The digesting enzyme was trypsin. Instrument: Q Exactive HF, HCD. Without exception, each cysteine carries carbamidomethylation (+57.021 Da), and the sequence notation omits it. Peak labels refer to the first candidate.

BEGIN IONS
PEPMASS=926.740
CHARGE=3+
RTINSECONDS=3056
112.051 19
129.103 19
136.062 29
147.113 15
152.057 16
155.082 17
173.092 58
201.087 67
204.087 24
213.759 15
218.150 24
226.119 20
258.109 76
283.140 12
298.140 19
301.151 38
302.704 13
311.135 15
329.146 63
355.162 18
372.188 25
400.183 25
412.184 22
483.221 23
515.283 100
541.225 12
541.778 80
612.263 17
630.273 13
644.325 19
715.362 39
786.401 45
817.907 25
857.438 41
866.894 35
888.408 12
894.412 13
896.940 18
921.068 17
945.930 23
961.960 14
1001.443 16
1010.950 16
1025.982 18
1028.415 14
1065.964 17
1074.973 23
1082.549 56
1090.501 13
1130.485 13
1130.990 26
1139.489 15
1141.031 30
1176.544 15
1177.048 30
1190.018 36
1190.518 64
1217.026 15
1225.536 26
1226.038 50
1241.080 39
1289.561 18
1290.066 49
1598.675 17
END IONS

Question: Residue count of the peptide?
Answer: 27 residues in total.

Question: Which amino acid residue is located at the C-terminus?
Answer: Lysine, i.e. K.

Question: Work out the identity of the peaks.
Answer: y(1) +K (147.11), y(2) +A (218.15), y(5) +PAE (515.28), y(6) +E (644.33), y(7) +A (715.36), y(8) +A (786.40), y(9) +A (857.44), y(11) +PQ (1082.55), y(11)²⁺ (541.78), y(16)²⁺ (866.89), y(18)²⁺ +GT (945.93), y(20)²⁺ +EE (1074.97), y(21)²⁺ +E (1139.49), y(22)²⁺ +T (1190.02), y(23)²⁺ +A (1225.54), y(25)²⁺ +GA (1289.56), b(2) +AE (201.09), b(3) +G (258.11), b(4) +A (329.15), b(5) +A (400.18), b(7) +TE (630.27), y(1)-H2O (129.10), y(16)-H3PO4²⁺ (817.91), y(18)-H3PO4²⁺ (896.94), y(19)-H2O²⁺ (1001.44), y(20)-H3PO4²⁺ (1025.98), y(20)-H2O²⁺ (1065.96), y(21)-H3PO4²⁺ (1090.50), y(21)-H2O²⁺ (1130.49), y(21)-NH3²⁺ (1130.99), y(22)-H3PO4²⁺ (1141.03), y(23)-H3PO4²⁺ (1176.54), y(23)-NH3²⁺ (1217.03), b(4)-H2O (311.14), b(6)-H2O (483.22), b(7)-H2O (612.26), b(11)-H2O (1028.42), b(16)-H3PO4 (1598.68), a(2) (173.09), a(4) (301.15), a(5) (372.19), precursor-NH3³⁺ (921.07), PQ internal (226.12), AEP internal (298.14), EPQ internal (355.16), y(23)-H3PO4²⁺ 13C (1177.05), y(22)²⁺ 13C (1190.52), y(23)²⁺ 13C (1226.04), y(25)²⁺ 13C (1290.07)

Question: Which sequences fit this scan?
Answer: AEGAATEEEGTPKES[+79.9663]EPQAAAEPAEAK, 98%

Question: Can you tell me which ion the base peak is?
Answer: At m/z 515.283: y(5), corresponding to the last 5 residues (PAEAK), charge 1+.

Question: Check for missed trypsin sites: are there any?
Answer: 1 found, after K13.